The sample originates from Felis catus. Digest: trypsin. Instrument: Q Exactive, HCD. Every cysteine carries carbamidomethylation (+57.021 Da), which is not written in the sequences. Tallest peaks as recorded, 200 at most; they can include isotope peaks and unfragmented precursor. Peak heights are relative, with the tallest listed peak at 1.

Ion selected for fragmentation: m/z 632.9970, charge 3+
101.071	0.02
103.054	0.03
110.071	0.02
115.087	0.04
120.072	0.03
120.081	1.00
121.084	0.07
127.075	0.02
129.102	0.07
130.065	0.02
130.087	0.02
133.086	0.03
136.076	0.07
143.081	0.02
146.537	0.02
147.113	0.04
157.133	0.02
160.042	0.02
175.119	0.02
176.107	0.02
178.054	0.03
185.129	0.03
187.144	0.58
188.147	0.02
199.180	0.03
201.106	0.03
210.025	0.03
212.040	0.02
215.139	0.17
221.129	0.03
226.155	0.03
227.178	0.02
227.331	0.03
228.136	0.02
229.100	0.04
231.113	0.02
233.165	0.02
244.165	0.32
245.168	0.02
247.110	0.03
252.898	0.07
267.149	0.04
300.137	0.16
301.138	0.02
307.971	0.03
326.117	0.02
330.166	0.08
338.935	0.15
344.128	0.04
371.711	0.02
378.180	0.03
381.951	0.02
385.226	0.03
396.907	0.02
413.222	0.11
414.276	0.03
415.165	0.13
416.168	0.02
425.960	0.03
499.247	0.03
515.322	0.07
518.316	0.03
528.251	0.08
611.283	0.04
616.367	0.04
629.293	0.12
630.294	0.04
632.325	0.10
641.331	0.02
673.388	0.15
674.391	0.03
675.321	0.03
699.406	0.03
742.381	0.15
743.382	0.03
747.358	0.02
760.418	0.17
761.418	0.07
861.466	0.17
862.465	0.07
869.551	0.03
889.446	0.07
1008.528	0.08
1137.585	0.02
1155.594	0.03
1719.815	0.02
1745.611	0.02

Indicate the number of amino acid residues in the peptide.
Residue count: 18.

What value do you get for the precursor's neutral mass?
Multiplying (m/z − 1.00728) by 3 gives a neutral mass of 1895.969 Da.

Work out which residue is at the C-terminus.
K (lysine).

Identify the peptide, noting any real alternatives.
TLDPMAIFFTSGTTGLPK
Est. probability: 99%

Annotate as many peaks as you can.
* 120.081 = imm F
* 121.084 = imm F 13C
* 129.102 = y1-H2O
* 130.087 = y1-NH3
* 147.113 = y1
* 157.133 = internal AI-CO
* 185.129 = internal AI
* 187.144 = a2
* 188.147 = a2 13C
* 201.106 = internal PM-CO
* 215.139 = b2
* 226.155 = y2-H2O
* 229.100 = internal PM
* 244.165 = y2
* 245.168 = y2 13C
* 300.137 = internal PMA
* 301.138 = internal PMA 13C
* 330.166 = b3
* 344.128 = internal DPM
* 371.711 = y8-H2O^2
* 413.222 = internal PMAI
* 414.276 = y4
* 415.165 = internal DPMA
* 416.168 = internal DPMA 13C
* 515.322 = y5
* 611.283 = b6-H2O
* 616.367 = y6
* 629.293 = b6
* 630.294 = b6 13C
* 673.388 = y7
* 674.391 = y7 13C
* 742.381 = b7
* 743.382 = b7 13C
* 760.418 = y8
* 761.418 = y8 13C
* 861.466 = y9
* 862.465 = y9 13C
* 889.446 = b8
* 1008.528 = y10
* 1155.594 = y11

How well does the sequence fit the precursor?
-0.6 ppm, based on a calculated m/z of 632.9974.